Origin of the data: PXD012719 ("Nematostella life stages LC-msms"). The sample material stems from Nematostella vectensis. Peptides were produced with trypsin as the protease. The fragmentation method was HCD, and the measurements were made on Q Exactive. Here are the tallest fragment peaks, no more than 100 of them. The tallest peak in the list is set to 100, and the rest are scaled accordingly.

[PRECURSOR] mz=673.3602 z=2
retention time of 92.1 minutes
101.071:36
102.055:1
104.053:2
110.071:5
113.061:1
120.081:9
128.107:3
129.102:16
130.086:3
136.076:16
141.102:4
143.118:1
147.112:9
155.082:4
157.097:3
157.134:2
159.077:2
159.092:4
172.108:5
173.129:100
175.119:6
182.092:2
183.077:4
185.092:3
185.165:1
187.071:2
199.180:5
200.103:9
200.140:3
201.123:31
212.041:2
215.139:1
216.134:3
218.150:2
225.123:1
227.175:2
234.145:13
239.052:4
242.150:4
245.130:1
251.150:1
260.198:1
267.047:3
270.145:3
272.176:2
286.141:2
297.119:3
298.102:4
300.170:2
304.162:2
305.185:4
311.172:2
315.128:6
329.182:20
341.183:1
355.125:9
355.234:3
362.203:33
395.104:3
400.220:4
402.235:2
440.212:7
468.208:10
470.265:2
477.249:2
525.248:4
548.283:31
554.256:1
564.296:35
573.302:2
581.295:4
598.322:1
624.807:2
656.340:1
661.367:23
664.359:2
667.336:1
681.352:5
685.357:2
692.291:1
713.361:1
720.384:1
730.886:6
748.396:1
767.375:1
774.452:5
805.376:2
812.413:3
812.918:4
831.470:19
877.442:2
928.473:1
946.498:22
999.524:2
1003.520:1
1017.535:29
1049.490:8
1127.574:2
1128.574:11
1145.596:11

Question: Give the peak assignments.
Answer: y1 +K 147.112, y2 +S 234.145, y3 +A 305.185, y4 +G 362.203, y5 +W 548.283, y6 +L 661.367, y7 +L 774.452, y8 +G 831.470, y9 +D 946.498, y10 +A 1017.535, y11 +Q 1145.596, y11^2 573.302, b2 +SI 201.123, b3 +Q 329.182, b4 +A 400.220, b7 +DGL 685.357, y1-H2O 129.102, y1-NH3 130.086, y2-H2O 216.134, y10-H2O 999.524, y11-H2O 1127.574, y11-NH3 1128.574, y11-H2O^2 564.296, b3-H2O 311.172, b6-H2O 554.256, b7-H2O 667.336, a2 173.129, p-H2O^2 664.359, int(AS) 159.077, int(QA-CO) 172.108, int(AD) 187.071, int(LL-CO) 199.180, int(QA) 200.103, int(LL) 227.175, int(IQ) 242.150, int(LW-CO) 272.176, int(DGL) 286.141, int(LW) 300.170, int(QAD) 315.128, imm(Q) 101.071, imm(W) 159.092

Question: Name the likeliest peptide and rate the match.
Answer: {"SIQADGLLWGASK": "99%"}

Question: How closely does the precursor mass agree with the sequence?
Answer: Using the theoretical m/z of 673.3592, one obtains an error of +1.5 ppm.

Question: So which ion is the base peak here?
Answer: The annotation at m/z 173.129 is a2, which stands for the first 2 residues (SI), charge 1+, minus CO.

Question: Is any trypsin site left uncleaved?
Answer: Count: 0.